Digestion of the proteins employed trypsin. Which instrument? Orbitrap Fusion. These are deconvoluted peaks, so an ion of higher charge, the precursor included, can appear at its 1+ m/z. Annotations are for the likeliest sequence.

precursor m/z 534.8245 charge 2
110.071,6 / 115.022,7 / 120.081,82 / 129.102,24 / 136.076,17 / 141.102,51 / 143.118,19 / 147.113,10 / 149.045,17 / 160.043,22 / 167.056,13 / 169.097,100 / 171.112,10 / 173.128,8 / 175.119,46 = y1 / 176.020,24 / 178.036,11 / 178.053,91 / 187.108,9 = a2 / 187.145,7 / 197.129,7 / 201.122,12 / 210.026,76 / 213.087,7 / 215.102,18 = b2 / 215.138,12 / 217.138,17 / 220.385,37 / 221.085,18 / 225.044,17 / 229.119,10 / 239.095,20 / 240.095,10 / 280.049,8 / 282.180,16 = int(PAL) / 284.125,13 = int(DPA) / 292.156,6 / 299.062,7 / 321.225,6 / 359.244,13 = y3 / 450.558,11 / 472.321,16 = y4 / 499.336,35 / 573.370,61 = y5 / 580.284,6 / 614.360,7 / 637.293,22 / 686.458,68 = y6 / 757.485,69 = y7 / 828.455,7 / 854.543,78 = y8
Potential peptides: {"VDPALTIIAR": "99%"}
Mods: none | Precursor mass error: +0.5 ppm | Order not shown by the fragments: V1-D2, I8-A9